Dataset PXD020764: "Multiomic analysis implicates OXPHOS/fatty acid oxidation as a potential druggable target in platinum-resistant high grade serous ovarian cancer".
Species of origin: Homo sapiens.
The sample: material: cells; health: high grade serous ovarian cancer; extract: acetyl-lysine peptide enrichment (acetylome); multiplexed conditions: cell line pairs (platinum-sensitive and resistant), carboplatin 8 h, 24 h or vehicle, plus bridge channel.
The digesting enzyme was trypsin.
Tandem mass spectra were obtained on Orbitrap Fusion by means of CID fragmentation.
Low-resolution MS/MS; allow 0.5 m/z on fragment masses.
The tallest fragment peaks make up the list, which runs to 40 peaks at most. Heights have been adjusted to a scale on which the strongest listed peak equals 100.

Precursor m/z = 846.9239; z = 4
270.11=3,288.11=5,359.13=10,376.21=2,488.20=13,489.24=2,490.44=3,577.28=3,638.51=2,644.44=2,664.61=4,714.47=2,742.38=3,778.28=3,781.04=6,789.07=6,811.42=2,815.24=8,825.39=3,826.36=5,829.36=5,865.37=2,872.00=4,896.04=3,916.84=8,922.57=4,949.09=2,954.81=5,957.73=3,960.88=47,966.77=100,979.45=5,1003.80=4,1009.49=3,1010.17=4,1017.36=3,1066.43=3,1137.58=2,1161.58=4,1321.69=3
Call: (ac)-SSAAEPPPPPPPESAPSK(ac)PAASIASGGSNSSNK(tmt) (90%)
Modifications: acetylation on the N-terminus, acetylation on K18 and a TMT 6/10/11-plex tag on K33
Calculated monoisotopic mass: 3383.6684 Da
Error: -0.6 ppm
Matched intensity: 70%
Bond coverage: 12 of 32
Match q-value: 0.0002
From protein: SWI/SNF-related matrix-associated actin-dependent regulator of chromatin subfamily A member 5 (SMARCA5, O60264)
Species: Homo sapiens
Residues the ladder does not order: S1-A3, P6-K18, P19-I23, N29-S30, S31-N32
Interpreted peaks: y1 = 376.21, y3 = 577.28, y5 = 778.28, y6 = 865.37, y7 = 922.57, y8 = 979.45, y9 = 1066.43, y10 = 1137.58, y15++ = 789.07, y28+++ = 966.77, b3 = 288.11, b4 = 359.13, b5 = 488.20, b3-H2O = 270.11, y28-H2O+++ or y28-NH3+++ = 960.88, b5 13C = 489.24